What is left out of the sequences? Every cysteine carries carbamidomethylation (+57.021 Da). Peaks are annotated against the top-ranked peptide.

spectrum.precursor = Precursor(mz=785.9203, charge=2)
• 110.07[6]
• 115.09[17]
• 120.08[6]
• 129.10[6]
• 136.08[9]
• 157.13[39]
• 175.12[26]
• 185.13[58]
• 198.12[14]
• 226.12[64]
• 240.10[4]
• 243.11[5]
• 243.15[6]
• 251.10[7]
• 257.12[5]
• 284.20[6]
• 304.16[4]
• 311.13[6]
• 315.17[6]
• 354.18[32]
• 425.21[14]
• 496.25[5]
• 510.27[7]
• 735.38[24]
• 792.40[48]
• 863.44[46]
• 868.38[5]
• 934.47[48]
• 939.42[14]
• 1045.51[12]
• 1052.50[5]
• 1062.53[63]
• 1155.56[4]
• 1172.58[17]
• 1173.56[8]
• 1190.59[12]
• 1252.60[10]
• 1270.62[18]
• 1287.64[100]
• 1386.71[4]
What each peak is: y1 = 175.12, y4 = 510.27, y6 = 735.38, y7 = 792.40, y8 = 863.44, y9 = 934.47, y10 = 1062.53, y11 = 1190.59, y12 = 1287.64, y13 = 1386.71, b2 = 185.13, b3 = 284.20, y10-NH3 = 1045.51, y11-H2O = 1172.58, y11-NH3 = 1173.56, y12-NH3 = 1270.62, a2 = 157.13, internal PQ-CO = 198.12, internal PQ = 226.12, internal QQ = 257.12, internal PQQ = 354.18, internal PQQA = 425.21, internal PQQAA = 496.25, Imm-F = 120.08
Proposed peptide: AIVPQQAAGPQSTFR (0.99)
Chemical formula: C69H111N21O21
Calculated monoisotopic mass: 1569.8263 Da
Error: -0.2 ppm
Intensity explained: 85%
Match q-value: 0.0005
Measured neutral mass: 1569.826 Da

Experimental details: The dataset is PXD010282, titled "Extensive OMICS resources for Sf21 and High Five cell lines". Species in the dataset: Spodoptera frugiperda and Trichoplusia ni. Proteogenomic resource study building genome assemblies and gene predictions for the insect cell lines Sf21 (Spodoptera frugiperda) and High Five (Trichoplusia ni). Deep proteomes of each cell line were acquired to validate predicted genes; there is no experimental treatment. Experimental condition: strain: Sf21; material: cells; extract: tryptic peptides, high pH reversed-phase prefractionated; method: MaxQuant Andromeda peak list, HCD FTMS. The proteins underwent trypsin digestion. Fragments with a clear isotope pattern were recalculated as singly charged ions.